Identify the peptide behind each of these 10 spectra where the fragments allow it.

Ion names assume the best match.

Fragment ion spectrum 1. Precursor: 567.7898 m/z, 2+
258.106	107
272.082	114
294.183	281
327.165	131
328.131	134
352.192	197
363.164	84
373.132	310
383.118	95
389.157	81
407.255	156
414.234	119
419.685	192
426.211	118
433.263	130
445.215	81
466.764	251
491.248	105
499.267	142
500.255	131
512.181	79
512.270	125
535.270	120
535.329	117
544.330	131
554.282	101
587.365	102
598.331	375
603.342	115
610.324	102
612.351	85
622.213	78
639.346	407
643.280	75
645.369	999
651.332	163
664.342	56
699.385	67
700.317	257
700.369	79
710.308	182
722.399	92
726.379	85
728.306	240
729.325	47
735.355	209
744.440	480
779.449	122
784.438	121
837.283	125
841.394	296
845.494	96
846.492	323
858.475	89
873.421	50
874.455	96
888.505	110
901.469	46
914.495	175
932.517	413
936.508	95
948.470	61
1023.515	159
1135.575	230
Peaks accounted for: nothing assigned
Call: no reliable match

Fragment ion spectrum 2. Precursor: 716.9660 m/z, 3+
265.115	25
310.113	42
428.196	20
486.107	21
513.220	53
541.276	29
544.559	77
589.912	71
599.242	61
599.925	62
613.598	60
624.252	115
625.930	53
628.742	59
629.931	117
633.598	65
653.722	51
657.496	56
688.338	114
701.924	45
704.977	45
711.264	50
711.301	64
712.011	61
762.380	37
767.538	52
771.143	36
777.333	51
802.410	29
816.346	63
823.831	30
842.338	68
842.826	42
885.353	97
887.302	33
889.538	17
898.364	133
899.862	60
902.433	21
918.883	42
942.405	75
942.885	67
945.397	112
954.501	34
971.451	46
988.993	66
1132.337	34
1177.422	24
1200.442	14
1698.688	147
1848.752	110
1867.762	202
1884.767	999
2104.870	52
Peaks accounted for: nothing assigned
Call: unidentified

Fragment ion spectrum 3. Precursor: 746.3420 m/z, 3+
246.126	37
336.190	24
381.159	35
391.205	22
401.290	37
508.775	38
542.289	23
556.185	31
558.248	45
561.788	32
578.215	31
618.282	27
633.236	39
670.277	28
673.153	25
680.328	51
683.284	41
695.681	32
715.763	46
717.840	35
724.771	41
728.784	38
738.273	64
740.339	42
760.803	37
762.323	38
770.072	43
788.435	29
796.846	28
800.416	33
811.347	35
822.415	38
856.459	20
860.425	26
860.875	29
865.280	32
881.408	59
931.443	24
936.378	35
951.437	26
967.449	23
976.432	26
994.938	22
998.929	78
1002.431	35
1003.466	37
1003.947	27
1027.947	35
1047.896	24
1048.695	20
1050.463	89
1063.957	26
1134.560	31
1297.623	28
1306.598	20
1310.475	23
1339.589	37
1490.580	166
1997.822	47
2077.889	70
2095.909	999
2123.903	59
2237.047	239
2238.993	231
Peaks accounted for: nothing assigned
Call: unidentified

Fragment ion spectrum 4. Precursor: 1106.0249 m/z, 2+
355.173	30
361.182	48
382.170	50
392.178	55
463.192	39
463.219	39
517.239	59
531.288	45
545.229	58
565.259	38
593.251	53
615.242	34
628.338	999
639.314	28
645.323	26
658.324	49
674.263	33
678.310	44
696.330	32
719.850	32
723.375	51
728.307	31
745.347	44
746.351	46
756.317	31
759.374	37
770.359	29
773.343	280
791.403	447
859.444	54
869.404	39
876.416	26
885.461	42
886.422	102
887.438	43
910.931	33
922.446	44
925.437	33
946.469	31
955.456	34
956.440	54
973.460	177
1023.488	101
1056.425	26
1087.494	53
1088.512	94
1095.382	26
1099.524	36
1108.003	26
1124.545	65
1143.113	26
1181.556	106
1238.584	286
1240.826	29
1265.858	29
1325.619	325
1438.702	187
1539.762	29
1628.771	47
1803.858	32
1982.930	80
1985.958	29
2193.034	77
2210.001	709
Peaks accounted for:
719.85: y12++
745.35: a6
756.32: b6-NH3
773.34: b6
869.40: b7-NH3
886.42: b7
1325.62: y11
1438.70: y12
Call: DRQC(+57.02)RGLELIASENFC(+57.02)SR, very weak, 35%

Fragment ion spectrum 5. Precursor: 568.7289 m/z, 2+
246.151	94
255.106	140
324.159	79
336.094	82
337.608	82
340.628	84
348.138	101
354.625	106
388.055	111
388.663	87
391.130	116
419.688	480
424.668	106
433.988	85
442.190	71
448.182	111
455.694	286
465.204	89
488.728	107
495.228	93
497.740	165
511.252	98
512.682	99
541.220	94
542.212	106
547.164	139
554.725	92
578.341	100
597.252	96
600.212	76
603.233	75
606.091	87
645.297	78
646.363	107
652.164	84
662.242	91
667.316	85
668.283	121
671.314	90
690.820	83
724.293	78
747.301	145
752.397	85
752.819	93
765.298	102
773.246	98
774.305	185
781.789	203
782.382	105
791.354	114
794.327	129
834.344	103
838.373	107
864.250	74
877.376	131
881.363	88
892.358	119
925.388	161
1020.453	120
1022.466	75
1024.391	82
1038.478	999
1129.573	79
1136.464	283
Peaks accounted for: nothing assigned
Call: not identified

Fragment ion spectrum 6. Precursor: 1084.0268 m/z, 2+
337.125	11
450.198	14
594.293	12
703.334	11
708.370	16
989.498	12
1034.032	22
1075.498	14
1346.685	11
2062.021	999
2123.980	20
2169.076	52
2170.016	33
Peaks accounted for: nothing assigned
Call: no confident match

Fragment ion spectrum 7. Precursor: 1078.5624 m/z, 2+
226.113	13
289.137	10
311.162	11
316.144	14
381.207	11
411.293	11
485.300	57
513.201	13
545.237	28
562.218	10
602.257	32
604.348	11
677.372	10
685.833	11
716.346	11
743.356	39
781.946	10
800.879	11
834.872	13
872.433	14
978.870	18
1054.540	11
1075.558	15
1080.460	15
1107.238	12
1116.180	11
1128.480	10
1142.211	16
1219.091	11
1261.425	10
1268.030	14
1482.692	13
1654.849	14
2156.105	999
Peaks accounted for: nothing assigned
Call: not identified

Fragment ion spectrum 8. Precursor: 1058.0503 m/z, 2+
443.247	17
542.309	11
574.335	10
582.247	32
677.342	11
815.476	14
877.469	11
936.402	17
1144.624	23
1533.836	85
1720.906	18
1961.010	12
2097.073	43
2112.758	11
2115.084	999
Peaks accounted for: nothing assigned
Call: unassigned

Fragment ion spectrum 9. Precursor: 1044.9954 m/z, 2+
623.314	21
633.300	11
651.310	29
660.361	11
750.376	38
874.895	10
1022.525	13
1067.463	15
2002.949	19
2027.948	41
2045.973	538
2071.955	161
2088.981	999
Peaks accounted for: nothing assigned
Call: unknown

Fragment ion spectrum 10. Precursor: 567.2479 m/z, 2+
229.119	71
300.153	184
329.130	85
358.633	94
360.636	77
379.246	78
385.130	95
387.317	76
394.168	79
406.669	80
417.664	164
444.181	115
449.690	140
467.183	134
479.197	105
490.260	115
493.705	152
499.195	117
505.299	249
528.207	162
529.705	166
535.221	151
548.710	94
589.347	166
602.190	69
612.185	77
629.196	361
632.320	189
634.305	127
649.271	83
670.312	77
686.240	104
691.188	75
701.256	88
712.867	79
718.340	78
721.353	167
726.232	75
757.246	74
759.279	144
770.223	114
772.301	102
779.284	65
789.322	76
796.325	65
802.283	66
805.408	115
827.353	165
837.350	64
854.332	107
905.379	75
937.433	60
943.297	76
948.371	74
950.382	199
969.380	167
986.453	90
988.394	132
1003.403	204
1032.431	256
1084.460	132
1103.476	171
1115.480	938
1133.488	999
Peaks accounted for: nothing assigned
Call: no peptide assigned

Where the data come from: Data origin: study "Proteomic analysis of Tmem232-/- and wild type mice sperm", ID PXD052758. Sample: Mus musculus. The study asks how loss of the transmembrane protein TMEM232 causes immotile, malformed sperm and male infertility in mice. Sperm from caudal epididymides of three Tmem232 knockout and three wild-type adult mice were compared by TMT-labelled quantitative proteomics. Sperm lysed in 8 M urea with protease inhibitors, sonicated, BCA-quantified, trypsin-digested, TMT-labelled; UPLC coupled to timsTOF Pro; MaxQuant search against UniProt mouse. Digestion was done with trypsin. The instrument in this experiment was timsTOF Pro. Fragments with a clear isotope pattern were recalculated as singly charged ions.